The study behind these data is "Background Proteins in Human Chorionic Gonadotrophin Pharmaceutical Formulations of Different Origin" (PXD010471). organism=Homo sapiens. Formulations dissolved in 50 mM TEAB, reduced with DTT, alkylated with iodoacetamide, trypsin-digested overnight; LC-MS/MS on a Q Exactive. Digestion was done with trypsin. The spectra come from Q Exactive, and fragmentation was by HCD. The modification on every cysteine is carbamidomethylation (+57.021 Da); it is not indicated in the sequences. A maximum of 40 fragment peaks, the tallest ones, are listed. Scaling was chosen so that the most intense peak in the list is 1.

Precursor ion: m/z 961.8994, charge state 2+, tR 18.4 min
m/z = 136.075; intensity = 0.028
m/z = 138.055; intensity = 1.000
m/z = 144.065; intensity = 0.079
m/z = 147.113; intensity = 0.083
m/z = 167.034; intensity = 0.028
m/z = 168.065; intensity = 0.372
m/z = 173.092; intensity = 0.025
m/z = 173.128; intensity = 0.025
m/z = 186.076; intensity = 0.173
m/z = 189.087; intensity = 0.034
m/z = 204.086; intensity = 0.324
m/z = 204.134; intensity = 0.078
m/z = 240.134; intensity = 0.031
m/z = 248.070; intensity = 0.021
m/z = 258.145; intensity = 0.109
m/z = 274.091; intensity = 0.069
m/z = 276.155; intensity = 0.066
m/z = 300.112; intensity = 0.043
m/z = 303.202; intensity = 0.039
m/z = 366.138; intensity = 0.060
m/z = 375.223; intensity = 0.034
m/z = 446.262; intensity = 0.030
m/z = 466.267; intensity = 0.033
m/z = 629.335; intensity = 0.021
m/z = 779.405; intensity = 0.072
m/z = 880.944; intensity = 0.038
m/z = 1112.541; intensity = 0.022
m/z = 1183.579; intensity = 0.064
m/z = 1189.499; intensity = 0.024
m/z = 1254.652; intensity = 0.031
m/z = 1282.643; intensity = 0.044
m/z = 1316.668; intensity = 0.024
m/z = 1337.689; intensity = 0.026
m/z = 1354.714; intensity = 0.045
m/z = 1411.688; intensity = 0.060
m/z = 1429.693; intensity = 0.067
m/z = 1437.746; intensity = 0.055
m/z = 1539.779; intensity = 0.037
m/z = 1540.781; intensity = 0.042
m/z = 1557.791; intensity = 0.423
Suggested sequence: CSLNCVDDSQDYYVGK
Probability: 0.90
Modified residues: only the fixed ones
Monoisotopic mass: 1921.7822 Da
Taxon: Homo sapiens
Measured neutral mass: 1921.784 Da
Specificity: one end was not made by the enzyme
Residues whose order the peaks leave open: C1-S2, L3-V6, D7-D11
Marked peaks:
| m/z | ion |
|---|---|
| 136.075 | immonium Y |
| 147.113 | y1 |
| 204.134 | y2 |
| 248.070 | b2 |
| 303.202 | y3 |
| 466.267 | y4 |
| 629.335 | y5 |
| 1189.499 | y10 |